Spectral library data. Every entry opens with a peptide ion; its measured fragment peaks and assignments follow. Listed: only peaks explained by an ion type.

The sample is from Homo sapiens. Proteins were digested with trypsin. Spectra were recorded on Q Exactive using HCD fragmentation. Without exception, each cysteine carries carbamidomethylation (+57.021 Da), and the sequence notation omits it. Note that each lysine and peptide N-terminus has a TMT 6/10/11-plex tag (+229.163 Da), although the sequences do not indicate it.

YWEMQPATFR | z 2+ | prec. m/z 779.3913
101.0713 6 immonium Q
104.0531 6 immonium M
112.0871 5 immonium R-NH3
120.0809 12 immonium F
136.0757 16 immonium Y
158.0924 8 y1-NH3
159.0915 10 immonium W
169.0972 6 internal PA
175.1189 26 y1
221.1283 6 internal TF-CO
230.1701 100 cleaved tag
249.1232 4 internal TF
252.1338 6 internal PAT-H2O
270.1449 8 internal PAT
305.1606 7 y2-NH3
316.1291 7 internal WE
322.1871 5 y2
365.2384 17 a1
393.2334 28 b1
406.2081 5 y3-NH3
551.3160 6 a2
574.2948 13 y5-NH3
579.3118 11 b2
591.3246 16 y5
680.3617 7 a3
708.3552 39 b3
719.3838 5 y6
839.3955 21 b4
850.4233 17 y7
939.4576 7 a5
967.4539 23 b5
979.4651 10 y8
1165.5455 19 y9
Confidence: 99%

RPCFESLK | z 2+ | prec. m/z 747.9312
133.0431 5 immonium C(cam)
230.1709 100 cleaved tag
376.2769 21 y1
386.2725 19 b1
489.3662 3 y2
576.3952 7 y3
738.9238 4 precursor-H2O^2+
739.4183 25 precursor-NH3^2+
852.5117 3 y5
1091.5806 5 y7-H2O
1109.5900 18 y7
Confidence: 98%

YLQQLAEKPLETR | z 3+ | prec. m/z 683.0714
101.0713 6 immonium Q
102.0553 5 immonium E
136.0758 26 immonium Y
175.1190 16 y1
230.1703 100 cleaved tag
276.1668 22 y2
365.2398 5 a1
393.2328 10 b1
506.3192 13 b2
615.3511 9 y5
634.3776 11 b3
716.9337 6 b8^2+
762.4374 11 b4
886.5192 5 b11^2+
1172.6913 5 y8
Confidence: 99%

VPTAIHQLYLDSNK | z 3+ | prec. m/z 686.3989
101.0713 7 immonium Q
110.0715 100 immonium H
136.0757 8 immonium Y
214.1549 5 internal QL-CO
230.1703 52 cleaved tag
242.1501 4 internal QL
251.1494 2 internal IH
252.1338 2 internal PTA-H2O
266.1248 15 internal HQ
270.1448 3 internal PTA
301.2434 13 a1
329.2386 37 b1
376.2755 16 y1
379.2091 4 internal IHQ
405.2137 2 internal QLY
424.7633 28 b6^2+
488.7929 45 b7^2+
490.3189 11 y2
499.3450 4 a3
509.3302 2 b3-H2O
520.2889 3 internal PTAIH
527.3393 8 b3
545.3369 8 b8^2+
570.3817 7 a4
577.3511 47 y3
580.3662 3 b4-H2O
598.3764 49 b4
648.3450 3 internal PTAIHQ
674.3674 3 y4-H2O
675.3511 5 y4-NH3
683.4664 10 a5
692.3772 42 y4
711.4601 75 b5
805.4619 21 y5
820.5292 2 a6
848.5196 10 b6
968.5247 15 y6
1081.6091 7 y7
1192.6428 3 y8-NH3
Confidence: 99%

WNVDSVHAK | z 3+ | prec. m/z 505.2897
110.0716 100 immonium H
159.0921 5 immonium W
181.1088 5 internal HA-CO
209.1034 6 internal HA
230.1704 44 cleaved tag
292.6904 23 y3^2+
376.2758 35 y1
388.2582 2 a1
416.2487 9 b1
447.3133 76 y2
530.2934 25 b2
584.3741 22 y3
601.3644 4 a3
629.3594 12 b3
744.3878 38 b4
813.4133 8 b5-H2O
814.4043 6 b5-NH3
831.4203 34 b5
885.4851 4 y6
902.4910 7 a6
912.4751 2 b6-H2O
930.4930 8 b6
Confidence: 99%

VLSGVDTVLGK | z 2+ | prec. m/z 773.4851
230.1705 100 cleaved tag
301.2437 13 a1
329.2390 21 b1
376.2762 39 y1
414.3307 4 a2
433.2980 16 y2
442.3231 16 b2
529.3620 4 b3
546.3825 9 y3
586.3812 5 b4
746.5051 8 y5
800.4753 9 b6
861.5260 5 y6
901.5169 6 b7
1000.5978 4 b8
1017.6188 4 y8
1104.6533 5 y9
1217.7328 6 y10
Confidence: 99%